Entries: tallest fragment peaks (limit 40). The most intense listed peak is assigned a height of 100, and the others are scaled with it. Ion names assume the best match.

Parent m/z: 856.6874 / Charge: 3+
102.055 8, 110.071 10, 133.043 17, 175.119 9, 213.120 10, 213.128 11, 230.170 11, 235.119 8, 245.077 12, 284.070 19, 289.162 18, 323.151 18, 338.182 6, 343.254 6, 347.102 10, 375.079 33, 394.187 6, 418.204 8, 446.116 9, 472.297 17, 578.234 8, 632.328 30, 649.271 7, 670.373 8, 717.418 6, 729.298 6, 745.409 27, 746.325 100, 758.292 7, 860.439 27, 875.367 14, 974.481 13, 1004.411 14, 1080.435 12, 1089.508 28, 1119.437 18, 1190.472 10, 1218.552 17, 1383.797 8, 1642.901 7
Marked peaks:
175.12,y1
289.16,y3
418.20,y4
578.23,y5
649.27,y6
746.33,y7
875.37,y8
1004.41,y9
1119.44,y10
1190.47,y11
343.25,b1
472.30,b2
632.33,b3
745.41,b4
860.44,b5
974.48,b6
1089.51,b7
1218.55,b8
729.30,y7-NH3
717.42,a4
245.08,internal DE
347.10,internal C[Carbamidomethyl]AD
102.06,imm. E
133.04,imm. C(cam)
230.17,cleaved tag
Putative IDs:
1) [TMT6plex]-LEC[Carbamidomethyl]IDNDEC[Carbamidomethyl]ADEEPAC[Carbamidomethyl]EGGR [0.99]
Mods: a TMT 6/10/11-plex tag on the N-terminus, carbamidomethylation on C3, carbamidomethylation on C9 and carbamidomethylation on C16
Chemical formula: C97[13C]4H159N28[15N]O43S3
Share of listed intensity explained: 72%
Bond coverage: 18 of 19
Protein match: Latent-transforming growth factor beta-binding protein 4 (LTBP4, Q8N2S1)
Protein positions: 1292-1311
Order taken from the database: none

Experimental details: This one is from Homo sapiens. The sample: material: esophageal biopsy; multiplexed: Barrett's esophagus, paired adjacent normal and non-Barrett's control biopsies. Digested with trypsin. Acquisition was done on Q Exactive HF-X. Fragments with a clear isotope pattern were recalculated as singly charged ions.